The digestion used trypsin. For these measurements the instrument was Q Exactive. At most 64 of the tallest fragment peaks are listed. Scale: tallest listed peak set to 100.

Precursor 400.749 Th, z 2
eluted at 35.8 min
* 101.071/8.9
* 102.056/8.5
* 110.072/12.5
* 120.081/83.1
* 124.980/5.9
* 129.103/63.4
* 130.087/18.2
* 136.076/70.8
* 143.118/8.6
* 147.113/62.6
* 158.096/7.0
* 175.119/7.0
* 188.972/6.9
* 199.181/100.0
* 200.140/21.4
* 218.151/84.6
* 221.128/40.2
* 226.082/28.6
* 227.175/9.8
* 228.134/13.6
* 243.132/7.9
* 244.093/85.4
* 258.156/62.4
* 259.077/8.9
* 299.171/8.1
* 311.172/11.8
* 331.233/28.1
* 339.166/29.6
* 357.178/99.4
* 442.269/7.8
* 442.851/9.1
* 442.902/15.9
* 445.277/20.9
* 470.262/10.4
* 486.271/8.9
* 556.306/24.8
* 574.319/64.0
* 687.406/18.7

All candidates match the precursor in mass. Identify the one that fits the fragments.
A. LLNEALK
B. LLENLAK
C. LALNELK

The answer is B.

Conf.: firm
Peak labels:
102.056 → E immonium
129.103 → y1-18
130.087 → y1-17
147.113 → y1
199.181 → a2
200.140 → y2-18
218.151 → y2
227.175 → b2
299.171 → internal NLA
331.233 → y3
339.166 → internal LEN-18
357.178 → internal LEN
442.269 → a4
445.277 → y4
470.262 → b4
556.306 → y5-18
574.319 → y5
687.406 → y6